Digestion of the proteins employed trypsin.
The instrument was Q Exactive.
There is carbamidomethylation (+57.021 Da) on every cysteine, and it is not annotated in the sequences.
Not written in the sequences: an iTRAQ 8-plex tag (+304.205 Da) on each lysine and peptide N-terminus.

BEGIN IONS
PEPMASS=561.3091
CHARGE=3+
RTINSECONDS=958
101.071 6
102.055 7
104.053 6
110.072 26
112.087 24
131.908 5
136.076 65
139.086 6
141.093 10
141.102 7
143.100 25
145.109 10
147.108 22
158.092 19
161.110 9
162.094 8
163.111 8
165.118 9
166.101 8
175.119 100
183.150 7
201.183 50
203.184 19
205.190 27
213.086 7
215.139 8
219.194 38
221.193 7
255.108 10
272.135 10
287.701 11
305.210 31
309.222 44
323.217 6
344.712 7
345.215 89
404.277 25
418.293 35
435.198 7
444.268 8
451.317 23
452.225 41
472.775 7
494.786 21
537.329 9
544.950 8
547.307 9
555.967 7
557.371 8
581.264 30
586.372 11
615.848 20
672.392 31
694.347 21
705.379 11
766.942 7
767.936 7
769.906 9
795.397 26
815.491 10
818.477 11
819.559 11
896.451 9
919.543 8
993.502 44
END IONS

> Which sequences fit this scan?
IRDPTTLEYNR
Probability: 99%
Also possible: n/a

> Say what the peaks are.
y1 +R at 175.119; y3 +YN at 452.225; y4 +E at 581.264; y5 +L at 694.347; y6 +T at 795.397; y7 +T at 896.451; y8 +P at 993.502; b1 +I at 418.293; b2++ +R at 287.701; b3++ +D at 345.215; b5++ +PT at 444.268; b6++ +T at 494.786; b8++ +LE at 615.848; y1-NH3 at 158.092; y2-NH3 at 272.135; y3-NH3 at 435.198; b2-NH3 at 557.371; b3-NH3 at 672.392; DP internal at 213.086; TL internal at 215.139; immonium E at 102.055; immonium R-NH3 at 112.087; immonium Y at 136.076; intact tag at 305.210

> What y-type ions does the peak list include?
y1, y3, y4, y5, y6, y7 and y8.

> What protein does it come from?
Complement component C9 (C9, Q6TNF0), residues 188 to 198.